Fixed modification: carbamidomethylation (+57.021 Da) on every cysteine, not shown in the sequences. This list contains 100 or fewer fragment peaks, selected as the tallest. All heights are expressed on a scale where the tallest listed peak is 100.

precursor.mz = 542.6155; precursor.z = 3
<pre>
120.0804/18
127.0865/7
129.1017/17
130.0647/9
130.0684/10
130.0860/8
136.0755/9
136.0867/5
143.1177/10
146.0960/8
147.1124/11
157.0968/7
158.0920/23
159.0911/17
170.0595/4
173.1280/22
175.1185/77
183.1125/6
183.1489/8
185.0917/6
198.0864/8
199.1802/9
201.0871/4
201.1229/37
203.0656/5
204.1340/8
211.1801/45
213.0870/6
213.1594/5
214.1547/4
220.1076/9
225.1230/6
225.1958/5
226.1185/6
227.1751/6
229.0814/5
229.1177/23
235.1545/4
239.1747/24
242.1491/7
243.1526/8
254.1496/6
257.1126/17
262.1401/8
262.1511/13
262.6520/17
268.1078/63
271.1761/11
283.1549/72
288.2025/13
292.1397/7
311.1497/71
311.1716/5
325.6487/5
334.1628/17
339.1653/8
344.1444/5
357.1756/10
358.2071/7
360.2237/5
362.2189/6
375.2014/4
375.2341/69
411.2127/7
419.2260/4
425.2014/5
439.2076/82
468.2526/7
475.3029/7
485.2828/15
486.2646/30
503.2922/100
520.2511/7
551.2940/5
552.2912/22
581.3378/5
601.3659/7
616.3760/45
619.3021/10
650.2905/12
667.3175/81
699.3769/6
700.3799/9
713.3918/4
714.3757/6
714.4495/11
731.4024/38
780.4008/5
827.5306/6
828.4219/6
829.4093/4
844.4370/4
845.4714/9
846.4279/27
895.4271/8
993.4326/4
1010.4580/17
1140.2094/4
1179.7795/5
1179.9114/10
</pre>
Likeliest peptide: [+26.0157]-FHQLDIDDLQSIR (80%)
Observed mass: 1624.825 Da
Peaks accounted for: imm F = 120.0804, a1 = 146.0960, y1-NH3 = 158.0920, int SI-CO = 173.1280, y1 = 175.1185, int SI-H2O = 183.1125, int SI = 201.1229, int QL-CO = 214.1547, b3^2 = 220.1076, int LD = 229.1177, int QL = 242.1491, y2-NH3 = 271.1761, a2 = 283.1549, y2 = 288.2025, b2 = 311.1497, b5-NH3^2 = 325.6487, b5^2 = 334.1628, int DID = 344.1444, int QLD = 357.1756, y3-NH3 = 358.2071, y3 = 375.2341, a3 = 411.2127, b3 = 439.2076, y4-H2O = 485.2828, y4-NH3 = 486.2646, y4 = 503.2922, b4 = 552.2912, y5 = 616.3760, b5-NH3 = 650.2905, b5 = 667.3175, y6-H2O = 713.3918, y6-NH3 = 714.3757, y6 = 731.4024, b6 = 780.4008, y7-H2O = 828.4219, y7-NH3 = 829.4093, y7 = 846.4279, b7 = 895.4271, b8-NH3 = 993.4326, b8 = 1010.4580

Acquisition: This one is from Homo sapiens. Recorded for this sample: strain: OCI-AML5; material: cells. Digestion protease: trypsin. Mass spectrometer Q Exactive HF, fragmentation HCD.